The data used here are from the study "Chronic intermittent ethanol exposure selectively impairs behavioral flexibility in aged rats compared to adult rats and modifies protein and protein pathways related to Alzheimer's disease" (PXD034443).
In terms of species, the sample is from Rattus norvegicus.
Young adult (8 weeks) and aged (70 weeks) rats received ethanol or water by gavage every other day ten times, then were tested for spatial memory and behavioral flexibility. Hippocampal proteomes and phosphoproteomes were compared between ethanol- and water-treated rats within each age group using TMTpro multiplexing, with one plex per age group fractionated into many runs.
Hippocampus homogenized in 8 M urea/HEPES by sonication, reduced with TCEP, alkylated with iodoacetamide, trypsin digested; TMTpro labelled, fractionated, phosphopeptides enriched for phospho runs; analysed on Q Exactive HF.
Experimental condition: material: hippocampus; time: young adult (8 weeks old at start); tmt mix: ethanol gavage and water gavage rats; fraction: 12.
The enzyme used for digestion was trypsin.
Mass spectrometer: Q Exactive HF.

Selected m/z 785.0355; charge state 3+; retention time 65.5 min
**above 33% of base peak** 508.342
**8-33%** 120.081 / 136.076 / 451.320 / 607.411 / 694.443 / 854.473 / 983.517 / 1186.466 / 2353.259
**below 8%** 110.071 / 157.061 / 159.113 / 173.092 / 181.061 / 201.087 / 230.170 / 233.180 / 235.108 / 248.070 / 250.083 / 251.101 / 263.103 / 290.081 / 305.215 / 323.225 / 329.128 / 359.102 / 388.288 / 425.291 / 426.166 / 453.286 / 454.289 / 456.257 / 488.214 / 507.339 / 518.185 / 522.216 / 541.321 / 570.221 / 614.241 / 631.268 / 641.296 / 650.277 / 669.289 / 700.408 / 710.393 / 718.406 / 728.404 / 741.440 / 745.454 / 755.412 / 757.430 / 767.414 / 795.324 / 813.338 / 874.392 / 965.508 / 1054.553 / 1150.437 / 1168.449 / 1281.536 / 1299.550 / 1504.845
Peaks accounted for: {"451.320": "y1 +K(+304.21)", "508.342": "y2 +G", "607.411": "y3 +V", "694.443": "y4 +S", "854.473": "y5 +C(+57.02)", "983.517": "y6 +E", "1054.553": "y7 +A", "263.103": "b2 +FD", "426.166": "b3 +Y", "570.221": "b5 +SG", "669.289": "b6 +V", "813.338": "b8 +GS", "1186.466": "b12", "1299.550": "b13 +L", "965.508": "y6-H2O", "795.324": "b8-H2O", "1168.449": "b12-H2O", "1281.536": "b13-H2O", "235.108": "a2", "641.296": "a6", "173.092": "internal-AE-CO", "201.087": "internal-AE", "248.070": "internal-C(+57.02)S", "251.101": "internal-YS", "290.081": "internal-EC(+57.02)", "120.081": "imm(F)", "136.076": "imm(Y)", "305.215": "whole tag"}
Likeliest peptide: FDYSGVGSSDGNLAEC(+57.02)SVGK(+304.21) (99%)
Calculated mass: 2352.0864 Da
Share of listed intensity explained: 68%
Cleavages seen: 13 of 19
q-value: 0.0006
Order not shown by the fragments: F1-D2, S4-G5, G7-S8, S9-N12